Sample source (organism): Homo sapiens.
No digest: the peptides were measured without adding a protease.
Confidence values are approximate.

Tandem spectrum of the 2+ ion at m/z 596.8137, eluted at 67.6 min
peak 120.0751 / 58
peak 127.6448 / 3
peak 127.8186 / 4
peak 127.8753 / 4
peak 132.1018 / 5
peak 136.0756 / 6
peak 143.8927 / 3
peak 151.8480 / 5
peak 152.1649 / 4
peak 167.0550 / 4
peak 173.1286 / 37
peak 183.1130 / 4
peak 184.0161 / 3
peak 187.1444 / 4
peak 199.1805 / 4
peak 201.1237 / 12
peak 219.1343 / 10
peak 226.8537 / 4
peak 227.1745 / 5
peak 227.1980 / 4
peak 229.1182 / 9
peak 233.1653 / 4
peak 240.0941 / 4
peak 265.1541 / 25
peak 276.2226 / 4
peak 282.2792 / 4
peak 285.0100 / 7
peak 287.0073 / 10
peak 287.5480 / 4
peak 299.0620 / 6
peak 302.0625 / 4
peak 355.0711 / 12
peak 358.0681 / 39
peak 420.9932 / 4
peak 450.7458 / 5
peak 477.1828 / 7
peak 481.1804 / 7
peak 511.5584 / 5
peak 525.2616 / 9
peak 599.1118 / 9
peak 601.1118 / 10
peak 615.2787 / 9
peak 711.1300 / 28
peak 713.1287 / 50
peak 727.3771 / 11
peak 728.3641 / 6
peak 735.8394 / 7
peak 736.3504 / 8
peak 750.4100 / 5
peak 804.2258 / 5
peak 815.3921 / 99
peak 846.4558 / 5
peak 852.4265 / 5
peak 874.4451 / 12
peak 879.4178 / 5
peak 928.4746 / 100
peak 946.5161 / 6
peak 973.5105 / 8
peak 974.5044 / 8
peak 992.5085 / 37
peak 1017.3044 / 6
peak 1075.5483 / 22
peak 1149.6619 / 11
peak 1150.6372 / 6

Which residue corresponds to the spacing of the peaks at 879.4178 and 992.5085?
gap=113.0907; residue=leucine or isoleucine (L/I); residue mass=113.0841

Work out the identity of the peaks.
265.15: y2, 879.42: y7, 992.51: y8, 201.12: b2, 815.39: b7, 928.47: b8, 1075.55: b9, 974.50: y8-H2O, 183.11: b2-H2O, 173.13: a2, 199.18: IL-CO internal, 227.17: IL internal, 229.12: LD internal

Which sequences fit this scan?
1. SILDRDDIFV	near certain